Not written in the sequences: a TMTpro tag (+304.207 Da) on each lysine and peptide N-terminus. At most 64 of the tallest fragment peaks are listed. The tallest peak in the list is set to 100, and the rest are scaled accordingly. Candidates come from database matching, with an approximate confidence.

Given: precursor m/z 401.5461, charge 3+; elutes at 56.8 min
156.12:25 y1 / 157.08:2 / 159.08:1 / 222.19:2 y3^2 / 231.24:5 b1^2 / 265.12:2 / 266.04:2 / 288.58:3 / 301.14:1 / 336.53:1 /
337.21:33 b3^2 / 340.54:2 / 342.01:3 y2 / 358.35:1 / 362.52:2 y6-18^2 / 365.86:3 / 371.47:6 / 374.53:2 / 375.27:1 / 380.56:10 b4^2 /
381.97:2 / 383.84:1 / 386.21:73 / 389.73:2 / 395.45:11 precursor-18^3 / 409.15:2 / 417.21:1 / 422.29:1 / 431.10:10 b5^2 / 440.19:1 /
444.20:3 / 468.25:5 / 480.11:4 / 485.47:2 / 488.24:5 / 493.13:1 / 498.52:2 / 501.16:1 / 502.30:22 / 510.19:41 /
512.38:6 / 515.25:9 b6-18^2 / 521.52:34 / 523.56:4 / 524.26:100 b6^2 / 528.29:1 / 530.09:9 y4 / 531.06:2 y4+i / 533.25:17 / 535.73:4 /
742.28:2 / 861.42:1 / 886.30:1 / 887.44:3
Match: RPDSTWH
Estimated probability: 0.98
PTMs: only the fixed ones | Formula: C47[13C]7H80N14[15N]2O15 | Theoretical neutral mass: 1201.6165 Da | Mass error: +0.0 ppm | Explained intensity: 45% | Bond coverage: 5 of 6 | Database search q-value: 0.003 | Protein match: Histone acetyltransferase KAT8 (KAT8, Q9H7Z6) | Residues: 65-71 | Organism: Homo sapiens | Observed mass: 1201.616 Da

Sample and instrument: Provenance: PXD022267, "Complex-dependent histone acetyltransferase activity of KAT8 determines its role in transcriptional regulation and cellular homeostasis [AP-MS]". Organism of origin: Homo sapiens. The study examines how the acetyltransferase KAT8 acts within the NSL and MSL complexes in human cells. For this interactome part, FLAG-tagged NSL complex members (KANSL2, KANSL3, KAT8) were immunoprecipitated from THP-1 cells and compared with parental THP-1 cells, four replicates each, multiplexed with TMTpro. Sample conditions: strain: THP-1; material: cells, anti-FLAG immunoprecipitate; treatment: anti-FLAG pull-down; mixed bait: parental, FLAG-KANSL2, FLAG-KANSL3, FLAG-KAT8. Digest: trypsin. Instrument: Orbitrap Fusion Lumos, CID. Fragment masses are of low resolution, good to about 0.5 m/z.